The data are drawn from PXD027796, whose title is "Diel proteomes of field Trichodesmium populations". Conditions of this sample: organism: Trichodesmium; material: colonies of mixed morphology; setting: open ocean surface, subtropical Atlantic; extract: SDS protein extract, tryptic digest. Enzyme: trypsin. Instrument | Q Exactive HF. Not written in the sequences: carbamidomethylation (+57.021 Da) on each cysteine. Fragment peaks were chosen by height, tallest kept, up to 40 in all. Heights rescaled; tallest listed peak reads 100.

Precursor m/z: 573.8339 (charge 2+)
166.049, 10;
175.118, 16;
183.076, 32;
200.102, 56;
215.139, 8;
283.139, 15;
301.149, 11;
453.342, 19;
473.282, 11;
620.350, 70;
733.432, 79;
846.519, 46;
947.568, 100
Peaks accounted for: 175.118 = y1; 183.076 = b2-NH3; 200.102 = b2; 215.139 = TL internal; 283.139 = b3-H2O; 301.149 = b3; 473.282 = y4; 620.350 = y5; 733.432 = y6; 846.519 = y7; 947.568 = y8
Proposed sequence: AQTLLFNALR
Confidence: firm
Other contenders: none
Elemental formula: C52H87N15O14
Calculated monoisotopic mass: 1145.6557 Da
Bond coverage: 6 of 9
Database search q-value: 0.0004
Stretches of unproven order: A1-Q2, N7-L9